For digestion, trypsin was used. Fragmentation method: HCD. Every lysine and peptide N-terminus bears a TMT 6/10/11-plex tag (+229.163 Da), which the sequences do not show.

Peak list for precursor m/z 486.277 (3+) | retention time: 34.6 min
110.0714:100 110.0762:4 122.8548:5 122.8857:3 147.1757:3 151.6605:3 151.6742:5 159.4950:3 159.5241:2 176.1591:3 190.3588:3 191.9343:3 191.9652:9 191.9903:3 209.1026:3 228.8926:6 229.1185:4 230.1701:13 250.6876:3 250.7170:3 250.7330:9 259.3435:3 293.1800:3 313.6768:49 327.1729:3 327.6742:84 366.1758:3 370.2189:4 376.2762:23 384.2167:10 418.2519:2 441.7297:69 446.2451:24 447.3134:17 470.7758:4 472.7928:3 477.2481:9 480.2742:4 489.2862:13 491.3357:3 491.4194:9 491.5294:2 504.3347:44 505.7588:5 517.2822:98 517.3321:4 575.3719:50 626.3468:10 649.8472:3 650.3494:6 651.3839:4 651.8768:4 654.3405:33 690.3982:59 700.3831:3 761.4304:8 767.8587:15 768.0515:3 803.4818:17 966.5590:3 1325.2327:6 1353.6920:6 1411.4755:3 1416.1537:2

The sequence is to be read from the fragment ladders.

The precursor ion (m/z 486.277, charge 3+) has a neutral mass of 1455.809 Da.

y series, reading in from the C-terminus, initial value water plus a proton (19.018):
y1 376.2762: +357.2584 = K(+229.16)
y2 447.3134: +71.0372 = A
y3 504.3347: +57.0213 = G
y4 575.3719: +71.0372 = A
y5 690.3982: +115.0263 = D
y6 803.4818: +113.0836 = L/I
From the final y ion to the whole peptide (MH+): 653.33 = a gap (residues unknown)

The b series is read from the N-terminus and starts from a proton (1.007):
b2 446.2451: +445.2378 = a mass that would fit C + L/I, or D + T, or E + S, after taking off the terminal +229.16
b3 517.2822: +71.0371 = A
b4 654.3405: +137.0583 = H

Reading, N- to C-terminus: [gap 445.2378]AHLDAGAK (unresolved stretches are given as masses). L is written for L/I.

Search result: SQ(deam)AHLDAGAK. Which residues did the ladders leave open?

Gap 445.2378 -> (tmt)-SQ(deam) (445.238)
Calculated mass 1455.809 Da; observed 1455.809 Da.

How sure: 98%
What each peak is: 110.0714 is Imm-H, 517.2822 is b3, 327.6742 is b4^2, 441.7297 is b6^2, 690.3982 is y5, 575.3719 is y4, 504.3347 is y3, 654.3405 is b4, 446.2451 is b2, 376.2762 is y1, 803.4818 is y6, 447.3134 is y2, 230.1701 is whole tag, 489.2862 is a3, 384.2167 is b5^2, 626.3468 is a4, 477.2481 is b7^2, 505.7588 is b8^2, 470.7758 is y7^2, 229.1185 is int(LD), 480.2742 is precursor-H2O^3, 366.1758 is int(HLD), 209.1026 is int(AH), 418.2519 is a2